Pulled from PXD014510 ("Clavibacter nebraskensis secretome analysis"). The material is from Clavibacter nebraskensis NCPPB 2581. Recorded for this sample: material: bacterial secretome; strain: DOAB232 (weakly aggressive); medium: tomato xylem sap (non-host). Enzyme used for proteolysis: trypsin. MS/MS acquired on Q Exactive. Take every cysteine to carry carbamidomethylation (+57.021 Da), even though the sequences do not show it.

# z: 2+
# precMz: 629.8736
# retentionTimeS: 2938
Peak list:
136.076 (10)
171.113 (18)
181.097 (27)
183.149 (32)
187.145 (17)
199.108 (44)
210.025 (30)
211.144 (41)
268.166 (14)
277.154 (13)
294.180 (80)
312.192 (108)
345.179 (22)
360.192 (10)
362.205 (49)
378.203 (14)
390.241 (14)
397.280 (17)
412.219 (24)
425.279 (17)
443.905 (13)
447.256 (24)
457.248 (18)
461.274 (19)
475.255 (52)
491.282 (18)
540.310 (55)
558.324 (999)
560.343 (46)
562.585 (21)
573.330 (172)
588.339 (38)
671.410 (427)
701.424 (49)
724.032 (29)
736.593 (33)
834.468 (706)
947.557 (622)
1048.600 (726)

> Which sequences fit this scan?
LPTLYLPVNTK
Reliability: 99%

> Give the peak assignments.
{"y_3": 362.21, "y_4": 461.27, "y_5": 558.32, "y_6": 671.41, "y_7": 834.47, "y_8": 947.56, "y_9": 1048.60, "y_10++": 573.33, "b_2": 211.14, "b_3": 312.19, "b_4": 425.28, "b_5": 588.34, "b_6": 701.42, "y_3-NH3": 345.18, "y_5-H2O": 540.31, "b_3-H2O": 294.18, "a_2": 183.15, "a_4": 397.28, "a_5": 560.34, "internal-PT-CO": 171.11, "internal-PT-H2O": 181.10, "internal-PT": 199.11, "internal-LY": 277.15, "internal-TLY-H2O": 360.19, "internal-TLY": 378.20, "internal-LYL": 390.24, "internal-PVNT": 412.22, "internal-PTLY": 475.26, "imm Y": 136.08}

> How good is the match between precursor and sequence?
m/z calculated: 629.8739. Resulting error: -0.5 ppm.

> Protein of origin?
Cytochrome aa3 subunit 2 (ctaC, A0AAI8ZIW9), residues 183 to 193.